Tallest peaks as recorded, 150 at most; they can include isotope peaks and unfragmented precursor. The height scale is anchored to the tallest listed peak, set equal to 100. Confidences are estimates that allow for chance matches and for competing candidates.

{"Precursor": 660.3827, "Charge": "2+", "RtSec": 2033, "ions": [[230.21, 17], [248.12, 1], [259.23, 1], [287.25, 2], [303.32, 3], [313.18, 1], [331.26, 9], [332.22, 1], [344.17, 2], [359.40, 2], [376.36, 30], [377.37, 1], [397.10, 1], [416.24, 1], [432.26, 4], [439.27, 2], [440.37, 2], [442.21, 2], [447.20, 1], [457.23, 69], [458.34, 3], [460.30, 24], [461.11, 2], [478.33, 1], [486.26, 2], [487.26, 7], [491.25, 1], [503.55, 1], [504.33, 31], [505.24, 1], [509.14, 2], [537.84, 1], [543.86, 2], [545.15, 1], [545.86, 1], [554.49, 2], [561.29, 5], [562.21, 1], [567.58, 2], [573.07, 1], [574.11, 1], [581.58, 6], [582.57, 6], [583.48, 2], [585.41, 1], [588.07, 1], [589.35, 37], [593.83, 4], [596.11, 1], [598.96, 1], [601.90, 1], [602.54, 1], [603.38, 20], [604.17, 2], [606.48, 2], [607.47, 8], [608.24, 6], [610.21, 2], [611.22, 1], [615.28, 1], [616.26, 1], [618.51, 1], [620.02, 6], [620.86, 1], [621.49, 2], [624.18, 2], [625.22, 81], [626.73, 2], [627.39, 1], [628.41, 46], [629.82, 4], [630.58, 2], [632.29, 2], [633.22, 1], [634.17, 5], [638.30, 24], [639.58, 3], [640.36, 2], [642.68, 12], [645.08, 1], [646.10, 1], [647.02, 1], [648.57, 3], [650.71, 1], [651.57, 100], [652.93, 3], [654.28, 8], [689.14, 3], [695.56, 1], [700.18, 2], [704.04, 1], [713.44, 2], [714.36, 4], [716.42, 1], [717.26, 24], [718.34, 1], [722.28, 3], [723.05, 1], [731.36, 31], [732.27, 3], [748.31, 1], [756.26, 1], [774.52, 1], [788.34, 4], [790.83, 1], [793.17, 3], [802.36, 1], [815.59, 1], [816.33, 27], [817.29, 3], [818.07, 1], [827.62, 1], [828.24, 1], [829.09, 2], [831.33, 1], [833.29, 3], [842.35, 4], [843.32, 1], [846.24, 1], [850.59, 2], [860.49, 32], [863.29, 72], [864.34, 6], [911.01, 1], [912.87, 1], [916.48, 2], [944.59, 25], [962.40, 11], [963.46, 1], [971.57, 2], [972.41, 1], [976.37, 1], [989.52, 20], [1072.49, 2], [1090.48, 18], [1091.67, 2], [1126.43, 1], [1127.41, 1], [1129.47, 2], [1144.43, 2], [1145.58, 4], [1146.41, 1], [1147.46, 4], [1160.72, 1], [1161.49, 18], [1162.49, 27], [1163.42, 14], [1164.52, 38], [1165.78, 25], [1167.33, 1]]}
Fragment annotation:
  376.36 y1
  504.33 y2
  603.38 y3
  731.36 y4
  860.49 y5
  989.52 y6
  331.26 b1
  460.30 b2
  589.35 b3
  717.26 b4
  816.33 b5
  944.59 b6
  487.26 y2-17
  714.36 y4-17
  442.21 b2-18
  303.32 a1
  432.26 a2
  561.29 a3
  916.48 a6
  651.57 prec-18^2
  377.37 y1 13C
  461.11 b2 13C
  505.24 y2 13C
  718.34 b4 13C
  732.27 y4 13C
  817.29 b5 13C
What it could be:
- [+229.1629]-TEEQVQK[+229.1629]	0.99
Modifications: a TMT 6/10/11-plex tag on the N-terminus and a TMT 6/10/11-plex tag on K7
Mass error: +0.8 ppm
Intensity explained: 40%
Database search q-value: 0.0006
Neutral mass: 1318.751 Da

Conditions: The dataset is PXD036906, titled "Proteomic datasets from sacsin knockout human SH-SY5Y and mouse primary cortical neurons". The sample derives from Mus musculus. Digestion was done with trypsin. Ion dissociation was performed by CID. Low-resolution MS/MS; allow 0.5 m/z on fragment masses.